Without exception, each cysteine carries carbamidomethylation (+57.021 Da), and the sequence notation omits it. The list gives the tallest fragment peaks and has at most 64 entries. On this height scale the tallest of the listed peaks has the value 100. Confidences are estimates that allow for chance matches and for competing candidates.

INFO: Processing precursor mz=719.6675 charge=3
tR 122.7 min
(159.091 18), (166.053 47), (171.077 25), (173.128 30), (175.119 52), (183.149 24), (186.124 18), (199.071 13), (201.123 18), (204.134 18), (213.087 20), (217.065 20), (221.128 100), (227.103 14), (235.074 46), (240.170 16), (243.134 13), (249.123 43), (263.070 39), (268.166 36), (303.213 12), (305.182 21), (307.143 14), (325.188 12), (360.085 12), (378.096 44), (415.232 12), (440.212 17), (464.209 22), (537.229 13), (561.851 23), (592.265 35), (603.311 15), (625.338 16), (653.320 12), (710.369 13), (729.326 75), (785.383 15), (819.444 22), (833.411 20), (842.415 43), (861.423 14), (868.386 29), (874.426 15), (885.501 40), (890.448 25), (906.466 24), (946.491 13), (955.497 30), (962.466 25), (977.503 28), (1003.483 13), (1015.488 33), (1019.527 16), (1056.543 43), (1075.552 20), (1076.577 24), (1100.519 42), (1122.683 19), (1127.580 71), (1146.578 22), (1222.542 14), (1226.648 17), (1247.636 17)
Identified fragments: y1 (175.119), y4 (464.209), y5 (592.265), y6 (729.326), y7 (842.415), y8 (955.497), y9 (1056.543), y10 (1127.580), y11 (1226.648), y14(2+) (785.383), y16(2+) (890.448), b2 (263.070), b3 (378.096), y15-NH3(2+) (833.411), b2-CH4SO (199.071), b3-H2O (360.085), a2 (235.074), internal PLN (325.188), internal DPLN (440.212)
Assignment: N(+0.98)M(+15.99)DPLNDNVATLLHQSSDR
Assignment confidence: 99%
Mods: deamidation on N1 and oxidation on M2
Molecular formula: C87H141N27O35S
Monoisotopic mass: 2155.9804 Da
Error: +0.1 ppm
From protein: Myosin-10 (Myh10, Q61879)
Protein positions: 595-613
Species: Mus musculus
Residues whose order the peaks leave open: N1-M2, P4-L5, N6-N8, S16-D18

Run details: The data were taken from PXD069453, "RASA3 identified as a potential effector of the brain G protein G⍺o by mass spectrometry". The sample material stems from Mus musculus. Recorded for this sample: material: whole brain lysate immunoprecipitate; treatment: control IgG IP; extract: gel plug in-gel tryptic digest. The digest was prepared with trypsin. Instrument used: Q Exactive Plus.